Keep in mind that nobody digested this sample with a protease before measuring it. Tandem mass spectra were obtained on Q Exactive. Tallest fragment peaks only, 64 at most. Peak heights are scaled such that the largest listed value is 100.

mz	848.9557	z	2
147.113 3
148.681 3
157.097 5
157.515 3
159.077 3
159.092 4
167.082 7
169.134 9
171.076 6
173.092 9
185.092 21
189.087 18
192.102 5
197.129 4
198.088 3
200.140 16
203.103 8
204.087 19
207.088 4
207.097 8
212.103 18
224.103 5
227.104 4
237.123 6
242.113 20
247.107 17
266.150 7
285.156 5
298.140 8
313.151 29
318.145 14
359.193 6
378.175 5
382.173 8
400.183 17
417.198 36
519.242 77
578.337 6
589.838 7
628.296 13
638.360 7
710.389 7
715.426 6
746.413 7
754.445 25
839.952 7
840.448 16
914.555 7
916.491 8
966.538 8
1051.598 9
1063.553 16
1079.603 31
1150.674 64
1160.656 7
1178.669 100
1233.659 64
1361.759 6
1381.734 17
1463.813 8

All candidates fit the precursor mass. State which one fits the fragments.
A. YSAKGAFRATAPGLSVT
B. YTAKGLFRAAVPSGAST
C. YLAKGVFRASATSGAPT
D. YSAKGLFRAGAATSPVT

Option B: YTAKGLFRAAVPSGAST.

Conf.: secure, 99%
Ion assignments: 157.10 -> int PS-28, 159.08 -> int AS, 167.08 -> int PS-18, 169.13 -> int VP-28, 173.09 -> int TA, 185.09 -> int PS, 189.09 -> y2-18, 197.13 -> int VP, 200.14 -> int AK, 207.10 -> y2, 224.10 -> int PSG-18, 237.12 -> a2, 242.11 -> int PSG, 247.11 -> b2-18, 313.15 -> int PSGA, 318.15 -> b3-18, 400.18 -> int PSGAS, 519.24 -> y6, 589.84 -> b11^2, 638.36 -> b12^2, 710.39 -> b14^2, 839.95 -> prec-18^2, 840.45 -> prec-17^2, 916.49 -> y10, 1063.55 -> y11, 1079.60 -> b10, 1150.67 -> a11, 1160.66 -> b11-18, 1178.67 -> b11, 1233.66 -> y13, 1361.76 -> y14